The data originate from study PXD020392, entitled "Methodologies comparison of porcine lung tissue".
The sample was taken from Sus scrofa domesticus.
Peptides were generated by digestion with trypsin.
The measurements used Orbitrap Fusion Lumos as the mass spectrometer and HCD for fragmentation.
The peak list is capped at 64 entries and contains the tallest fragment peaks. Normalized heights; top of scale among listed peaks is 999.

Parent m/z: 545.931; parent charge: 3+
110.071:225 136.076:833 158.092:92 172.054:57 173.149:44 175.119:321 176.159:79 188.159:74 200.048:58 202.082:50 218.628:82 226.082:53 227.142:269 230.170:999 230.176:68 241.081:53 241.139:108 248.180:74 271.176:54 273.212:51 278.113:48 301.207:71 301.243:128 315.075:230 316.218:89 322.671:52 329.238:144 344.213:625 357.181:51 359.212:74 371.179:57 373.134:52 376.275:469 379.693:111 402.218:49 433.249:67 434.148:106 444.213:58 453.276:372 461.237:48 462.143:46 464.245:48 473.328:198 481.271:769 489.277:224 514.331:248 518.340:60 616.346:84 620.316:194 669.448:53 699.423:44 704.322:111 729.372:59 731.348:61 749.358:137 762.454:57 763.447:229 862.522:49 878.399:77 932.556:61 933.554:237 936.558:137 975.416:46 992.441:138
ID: (tmt)-NHYNEEMSNLR
P(correct): 0.99
Modifications: a TMT 6/10/11-plex tag on the N-terminus | Calculated monoisotopic mass: 1634.7674 Da | Matched intensity: 59% | Observed mass: 1634.771 Da | Residues whose order the peaks leave open: S8-L10
Interpreted peaks: whole tag (230.170) | Y immonium (136.076) | b2+ (481.271) | b1+ (344.213) | a2+ (453.276) | y1+ (175.119) | H immonium (110.071) | y4+ (489.277) | y5+ (620.316) | y8+ (992.441) | y6+ (749.358) | b4++ (379.693) | b2++ (241.139) | y1-NH3+ (158.092) | a1+ (316.218) | a3+ (616.346) | y7+ (878.399) | b5++ (444.213) | b4-NH3++ (371.179) | y2-NH3+ (271.176) | b3++ (322.671) | internal NEE (373.134) | internal SN (202.082) | b2-NH3+ (464.245) | internal YN (278.113) | y8-NH3+ (975.416)